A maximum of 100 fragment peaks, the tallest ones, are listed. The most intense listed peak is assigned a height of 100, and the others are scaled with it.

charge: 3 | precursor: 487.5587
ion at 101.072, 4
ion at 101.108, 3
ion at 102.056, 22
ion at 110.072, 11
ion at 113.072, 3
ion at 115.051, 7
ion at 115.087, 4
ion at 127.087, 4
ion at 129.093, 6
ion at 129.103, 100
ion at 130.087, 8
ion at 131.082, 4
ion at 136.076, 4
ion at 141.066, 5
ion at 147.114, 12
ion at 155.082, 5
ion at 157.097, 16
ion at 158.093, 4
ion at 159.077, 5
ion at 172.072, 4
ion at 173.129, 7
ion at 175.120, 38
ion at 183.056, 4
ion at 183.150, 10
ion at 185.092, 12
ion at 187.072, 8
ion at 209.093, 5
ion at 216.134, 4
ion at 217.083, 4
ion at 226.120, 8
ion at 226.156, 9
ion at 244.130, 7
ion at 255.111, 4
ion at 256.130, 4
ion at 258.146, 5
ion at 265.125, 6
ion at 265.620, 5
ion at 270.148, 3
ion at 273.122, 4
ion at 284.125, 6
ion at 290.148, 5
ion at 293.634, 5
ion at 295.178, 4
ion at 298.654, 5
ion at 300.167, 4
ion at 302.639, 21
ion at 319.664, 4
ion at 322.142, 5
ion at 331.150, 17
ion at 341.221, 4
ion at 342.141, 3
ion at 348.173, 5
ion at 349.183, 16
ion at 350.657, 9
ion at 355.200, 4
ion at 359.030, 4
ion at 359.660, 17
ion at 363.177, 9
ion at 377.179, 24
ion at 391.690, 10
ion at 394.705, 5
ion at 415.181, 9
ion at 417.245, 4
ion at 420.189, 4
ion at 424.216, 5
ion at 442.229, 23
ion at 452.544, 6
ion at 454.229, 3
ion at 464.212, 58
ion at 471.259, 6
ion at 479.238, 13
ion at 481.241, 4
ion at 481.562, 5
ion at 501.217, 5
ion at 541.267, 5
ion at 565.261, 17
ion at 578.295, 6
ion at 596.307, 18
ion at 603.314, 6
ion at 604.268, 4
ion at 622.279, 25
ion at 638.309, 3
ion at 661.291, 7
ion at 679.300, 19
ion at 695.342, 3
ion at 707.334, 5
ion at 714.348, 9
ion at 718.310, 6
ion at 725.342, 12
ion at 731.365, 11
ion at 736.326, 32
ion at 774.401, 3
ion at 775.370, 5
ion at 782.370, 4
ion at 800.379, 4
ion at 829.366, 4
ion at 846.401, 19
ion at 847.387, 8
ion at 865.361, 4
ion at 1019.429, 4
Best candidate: SPKEPGEGGGTSSDR (almost certain, 99%)
PTMs: none; Monoisotopic mass: 1459.6539 Da; Bonds covered: 13 of 14; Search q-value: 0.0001; Protein's organism: Mus musculus; Observed mass: 1459.654 Da; Order not shown by the fragments: S1-P2
Assignments: 101.108 [imm K]; 102.056 [imm E]; 115.051 [internal-GG]; 127.087 [internal-PG-CO]; 131.082 [internal-GT-CO]; 141.066 [internal-GT-H2O]; 155.082 [internal-PG]; 157.097 [b3 2+]; 158.093 [y1-NH3]; 159.077 [internal-GT]; 172.072 [internal-GGG]; 175.120 [y1]; 185.092 [b2]; 187.072 [internal-GE]; 226.156 [internal-PK]; 258.146 [internal-KE]; 270.148 [b5 2+]; 273.122 [y2-NH3]; 284.125 [internal-EPG]; 290.148 [y2]; 295.178 [b3-H2O]; 298.654 [b6 2+]; 302.639 [y6-H2O 2+]; 331.150 [y7-H2O 2+]; 355.200 [internal-PKE]; 359.660 [y8-H2O 2+]; 363.177 [b7 2+]; 377.179 [y3]; 391.690 [b8 2+]; 424.216 [b4-H2O]; 442.229 [b4]; 464.212 [y4]; 481.562 [prec-H2O 3+]; 501.217 [y11-H2O 2+]; 565.261 [y5]; 578.295 [b6-H2O]; 596.307 [b6]; 604.268 [y6-H2O]; 622.279 [y6]; 661.291 [y7-H2O]; 679.300 [y7]; 707.334 [b7-H2O]; 718.310 [y8-H2O]; 725.342 [b7]; 736.326 [y8]; 782.370 [b8]; 865.361 [y9]; 1019.429 [y11]

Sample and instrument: Sample source (organism): Mus musculus. Recorded for this sample: strain: B16F10; material: cells; genotype: stable expression of TurboID-MFN2; extract: streptavidin pull-down of biotinylated proteins. Digestion was done with trypsin. Mass spectrometer Q Exactive, fragmentation HCD.